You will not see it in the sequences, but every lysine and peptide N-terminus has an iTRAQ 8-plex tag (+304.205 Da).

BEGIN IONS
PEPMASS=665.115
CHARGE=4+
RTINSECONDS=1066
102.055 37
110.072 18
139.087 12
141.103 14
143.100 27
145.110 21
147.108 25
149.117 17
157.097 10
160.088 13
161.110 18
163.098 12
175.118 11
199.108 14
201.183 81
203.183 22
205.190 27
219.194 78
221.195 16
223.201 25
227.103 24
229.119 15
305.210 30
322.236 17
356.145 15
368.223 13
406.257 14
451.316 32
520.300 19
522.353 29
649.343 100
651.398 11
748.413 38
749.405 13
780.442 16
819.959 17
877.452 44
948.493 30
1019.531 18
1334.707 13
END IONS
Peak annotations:
102.055  Imm-E
305.210  tag ion
356.145  PEE internal
406.257  b1
451.316  y1
520.300  b2
522.353  y2
649.343  b3
651.398  y3
748.413  b4
780.442  y4
819.959  y9(2+)
877.452  b5
948.493  b6
1019.531  b7
Peptide call: TNEVEAAPEEAKEEAK - 99%
Molecular formula: C93[13C]21H189N28[15N]3O40
Matched intensity: 45%
Neutral mass: 2656.431 Da

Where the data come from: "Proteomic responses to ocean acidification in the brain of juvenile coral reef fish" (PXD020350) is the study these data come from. Material from Acanthochromis polyacanthus was analysed. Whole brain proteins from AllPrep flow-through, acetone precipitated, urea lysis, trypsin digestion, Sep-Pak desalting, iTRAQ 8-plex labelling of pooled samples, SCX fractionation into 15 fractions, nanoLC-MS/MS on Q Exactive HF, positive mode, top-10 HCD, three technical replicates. The sample: material: whole brain; time: juvenile, 5 weeks old; extract: protein, tryptic peptides, SCX fractionated; mixed channels: control and elevated CO2 (short-term, long-term, inter-generational) for sensitive and tolerant parental phenotypes. The proteins underwent trypsin digestion. Run on Q Exactive HF.